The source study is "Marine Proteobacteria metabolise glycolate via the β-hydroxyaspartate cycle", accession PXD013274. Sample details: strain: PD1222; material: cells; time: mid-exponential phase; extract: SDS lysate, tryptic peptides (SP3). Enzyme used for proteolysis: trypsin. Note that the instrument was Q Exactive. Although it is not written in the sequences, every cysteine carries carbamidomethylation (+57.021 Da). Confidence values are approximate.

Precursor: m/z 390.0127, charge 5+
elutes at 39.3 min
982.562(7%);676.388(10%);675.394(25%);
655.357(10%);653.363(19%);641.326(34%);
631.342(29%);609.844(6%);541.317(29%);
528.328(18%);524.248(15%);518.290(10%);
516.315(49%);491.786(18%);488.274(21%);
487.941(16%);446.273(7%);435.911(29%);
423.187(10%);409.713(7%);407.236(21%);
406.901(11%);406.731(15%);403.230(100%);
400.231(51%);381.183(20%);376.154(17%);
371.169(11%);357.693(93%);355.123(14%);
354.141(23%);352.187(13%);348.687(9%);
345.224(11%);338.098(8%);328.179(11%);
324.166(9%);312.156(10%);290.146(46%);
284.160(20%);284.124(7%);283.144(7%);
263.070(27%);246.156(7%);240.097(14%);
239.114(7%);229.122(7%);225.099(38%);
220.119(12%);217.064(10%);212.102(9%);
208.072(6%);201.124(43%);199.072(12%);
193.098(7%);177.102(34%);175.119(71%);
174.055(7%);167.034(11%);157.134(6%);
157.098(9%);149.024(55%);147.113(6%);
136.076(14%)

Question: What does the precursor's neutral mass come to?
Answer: Result 1945.027 Da; calc: (m/z − 1.00728) × 5.

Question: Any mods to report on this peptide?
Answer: No.

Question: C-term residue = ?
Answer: Residue: arginine (R).

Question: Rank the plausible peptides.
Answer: QQDIGVSHVGLHFKPQR
Certainty: very high, 99%
Other contenders: none

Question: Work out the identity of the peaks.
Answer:
175.119: y1
400.231: y3
528.328: y4
675.394: y5
406.731: y6(2+)
982.562: y8
491.786: y8(2+)
541.317: y9(2+)
609.844: y10(2+)
406.901: y10(3+)
653.363: y11(2+)
435.911: y11(3+)
487.941: y13(3+)
641.326: b6
239.114: b2-H2O
240.097: b2-NH3
354.141: b3-H2O
355.123: b3-NH3
524.248: b5-H2O
324.166: int VSH
488.274: y13(3+) M+1

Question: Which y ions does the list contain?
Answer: y1, y3, y4, y5, y6, y8, y9, y10, y11 and y13.

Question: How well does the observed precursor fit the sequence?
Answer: The theoretical value, m/z 390.0129, yields a relative error of -0.6 ppm.

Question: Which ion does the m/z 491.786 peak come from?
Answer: The signal at m/z 491.786 corresponds to y8(2+), namely the last 8 residues (GLHFKPQR), charge 2+.